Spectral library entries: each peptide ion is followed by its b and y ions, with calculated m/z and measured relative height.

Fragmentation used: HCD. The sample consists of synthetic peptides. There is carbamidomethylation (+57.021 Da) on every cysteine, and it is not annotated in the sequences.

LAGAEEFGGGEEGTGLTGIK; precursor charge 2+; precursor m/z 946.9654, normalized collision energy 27
147.113=14 [y1] 185.128=12 [b2] 242.150=32 [b3] 260.197=4 [y2]
313.187=23 [b4] 317.218=23 [y3] 418.266=29 [y4] 442.230=22 [b5]
531.350=5 [y5] 571.272=28 [b6] 588.372=19 [y6] 661.833=6 [y14^2]
689.419=7 [y7] 718.341=20 [b7] 726.354=2 [y15^2] 746.441=28 [y8]
775.362=7 [b8] 790.876=3 [y16^2] 826.394=2 [y17^2] 832.384=4 [b9]
854.905=8 [y18^2] 875.483=22 [y9] 889.405=3 [b10] 890.423=6 [y19^2]
1004.526=10 [y10] 1018.448=4 [b11] 1061.547=20 [y11] 1118.569=35 [y12]
1147.490=4 [b12] 1175.590=100 [y13] 1204.512=1 [b13] 1322.659=55 [y14]
1362.581=1 [b15] 1451.701=24 [y15] 1576.713=1 [b17] 1580.744=12 [y16]
1651.781=1 [y17] 1746.818=1 [b19]

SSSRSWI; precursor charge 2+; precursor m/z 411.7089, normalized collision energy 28
132.102=45 [y1] 175.071=21 [b2] 281.161=1 [y4^2] 318.181=4 [y2]
346.162=1 [b6^2] 368.193=3 [y6^2] 405.213=2 [y3] 418.204=17 [b4]
505.237=25 [b5] 561.314=8 [y4] 648.346=100 [y5] 691.316=35 [b6]
735.378=55 [y6]

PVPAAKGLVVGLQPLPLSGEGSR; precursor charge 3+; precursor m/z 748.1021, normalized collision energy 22
175.119=3 [y1] 197.128=53 [b2] 365.218=3 [b4] 401.706=20 [y8^2]
436.255=3 [b5] 466.800=2 [b10^2] 495.311=4 [b11^2] 505.237=4 [y5]
506.775=52 [y10^2] 551.853=9 [b12^2] 564.350=1 [b6] 570.804=12 [y11^2]
592.269=7 [y6] 615.882=69 [b13^2] 655.857=3 [y13^2] 664.408=7 [b14^2]
705.391=2 [y14^2] 720.951=18 [b15^2] 802.405=67 [y8] 833.524=5 [b9]
915.489=3 [y9] 932.593=6 [b10] 1012.542=100 [y10] 1023.589=52 [y21^2]
1102.698=9 [b12] 1140.601=6 [y11] 1230.757=16 [b13] 1310.706=2 [y13]

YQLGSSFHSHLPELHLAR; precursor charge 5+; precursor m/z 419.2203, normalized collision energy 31
175.119=19 [y1] 246.156=18 [y2] 248.653=28 [y4^2] 279.164=10 [y7^3]
292.129=30 [b2] 305.195=17 [y5^2] 359.240=41 [y3] 369.716=4 [y6^2]
418.243=100 [y7^2] 437.242=9 [y11^3] 474.785=5 [y8^2] 486.265=11 [y12^3]
496.299=38 [y4] 515.276=10 [y13^3] 544.286=9 [y14^3] 563.294=23 [y15^3]
586.830=10 [y10^2] 609.383=40 [y5] 636.299=5 [b6] 655.360=4 [y11^2]
738.426=27 [y6] 835.478=66 [y7] 948.562=10 [y8]

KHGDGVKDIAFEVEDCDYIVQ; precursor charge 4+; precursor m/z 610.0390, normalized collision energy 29
147.076=100 [y1] 246.145=34 [y2] 266.161=4 [b2] 323.183=1 [b3]
341.186=1 [b10^3] 359.229=1 [y3] 419.214=1 [b8^2] 433.223=4 [b12^3]
438.210=4 [b4] 475.756=3 [b9^2] 509.260=1 [b14^3] 511.275=12 [b10^2]
522.292=1 [y4] 547.602=2 [b15^3] 584.809=20 [b11^2] 594.299=5 [b6]
649.330=53 [b12^2] 698.865=22 [b13^2] 722.394=7 [b7] 763.386=9 [b14^2]
820.899=7 [b15^2] 837.421=2 [b8] 900.915=2 [b16^2] 958.428=30 [b17^2]
1021.543=2 [b10] 1039.960=15 [b18^2] 1096.502=5 [b19^2] 1168.611=1 [b11]
1297.654=1 [b12]

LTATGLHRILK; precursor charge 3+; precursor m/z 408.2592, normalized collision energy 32
147.113=37 [y1] 187.144=42 [y3^2] 215.139=20 [b2] 260.197=16 [y2]
333.724=8 [y5^2] 373.281=2 [y3] 390.266=5 [y6^2] 418.777=24 [y7^2]
425.748=9 [b8^2] 444.245=3 [b5] 469.301=58 [y8^2] 482.290=8 [b9^2]
504.819=92 [y9^2] 529.382=13 [y4] 555.343=100 [y10^2] 666.441=34 [y5]
779.525=5 [y6] 836.547=25 [y7] 850.489=5 [b8] 937.594=17 [y8]
963.573=5 [b9]

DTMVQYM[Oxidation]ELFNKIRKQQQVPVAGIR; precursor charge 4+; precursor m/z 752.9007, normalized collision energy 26
175.119=5 [y1] 217.082=16 [b2] 306.695=9 [y6^2] 348.122=26 [b3]
416.262=4 [y4] 447.191=16 [b4] 575.249=3 [b5] 612.383=31 [y6]
708.752=4 [y18^3] 757.763=11 [y19^3] 799.740=9 [b19^3] 812.118=44 [y20^3]
854.804=100 [y21^3] 868.026=5 [y15^2] 887.827=66 [y22^3] 888.793=4 [b22^3]
931.507=39 [y23^3] 1199.106=3 [b19^2]

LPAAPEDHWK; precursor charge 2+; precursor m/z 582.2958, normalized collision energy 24
147.113=11 [y1] 211.144=56 [b2] 282.181=58 [b3] 333.192=20 [y2]
353.218=100 [b4] 470.251=30 [y3] 525.754=75 [y9^2] 811.373=92 [y6]
882.410=22 [y7] 953.448=34 [y8]

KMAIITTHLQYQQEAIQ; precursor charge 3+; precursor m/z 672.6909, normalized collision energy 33
147.076=100 [y1] 260.160=21 [y2] 331.180=3 [b3] 444.264=6 [b4]
448.755=2 [b8^2] 460.240=1 [y4] 505.297=2 [b9^2] 557.348=4 [b5]
569.326=13 [b10^2] 650.858=12 [b11^2] 714.887=16 [b12^2] 716.357=1 [y6]
730.362=1 [y12^2] 759.443=1 [b7] 778.916=14 [b13^2] 786.904=1 [y13^2]
843.438=14 [b14^2] 843.446=14 [y14^2] 878.956=9 [b15^2] 878.965=9 [y15^2]
896.502=3 [b8] 935.498=2 [b16^2] 944.485=2 [y16^2] 1009.586=4 [b9]
1137.645=4 [b10] 1300.708=3 [b11] 1428.767=1 [b12]

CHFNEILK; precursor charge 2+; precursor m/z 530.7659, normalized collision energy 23
147.113=40 [y1] 260.197=24 [y2] 298.097=77 [b2] 373.281=9 [y3]
401.171=3 [b6^2] 445.165=14 [b3] 450.751=43 [y7^2] 502.324=2 [y4]
559.208=2 [b4] 616.366=19 [y5] 688.251=26 [b5] 763.435=100 [y6]
801.335=43 [b6] 900.494=1 [y7] 914.419=44 [b7]

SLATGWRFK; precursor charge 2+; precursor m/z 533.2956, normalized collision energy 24
147.113=28 [y1] 201.123=84 [b2] 272.160=31 [b3] 294.181=7 [y2]
373.208=11 [b4] 397.719=15 [y6^2] 433.238=95 [y7^2] 489.780=15 [y8^2]
636.362=12 [y4] 693.383=47 [y5] 794.431=65 [y6] 865.468=100 [y7]
919.478=15 [b8]

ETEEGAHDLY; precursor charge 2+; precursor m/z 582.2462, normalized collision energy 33
182.081=100 [y1] 231.098=33 [b2] 295.165=7 [y2] 360.140=5 [b3]
410.192=1 [y3] 489.183=1 [b4] 547.251=39 [y4] 617.241=1 [b6]
618.288=8 [y5] 675.310=38 [y6] 754.300=2 [b7] 804.352=23 [y7]
869.327=12 [b8] 933.395=17 [y8] 982.411=4 [b9] 1034.443=4 [y9]

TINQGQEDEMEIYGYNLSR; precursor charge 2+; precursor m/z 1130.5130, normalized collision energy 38
175.119=29 [y1] 215.139=32 [b2] 262.151=21 [y2] 329.182=14 [b3]
375.235=13 [y3] 457.241=7 [b4] 489.278=34 [y4] 514.262=8 [b5]
652.341=17 [y5] 709.363=76 [y6] 872.426=100 [y7] 985.510=58 [y8]
1114.553=43 [y9] 1245.593=37 [y10] 1374.636=32 [y11] 1489.663=24 [y12]
1618.705=11 [y13] 1803.785=6 [y15]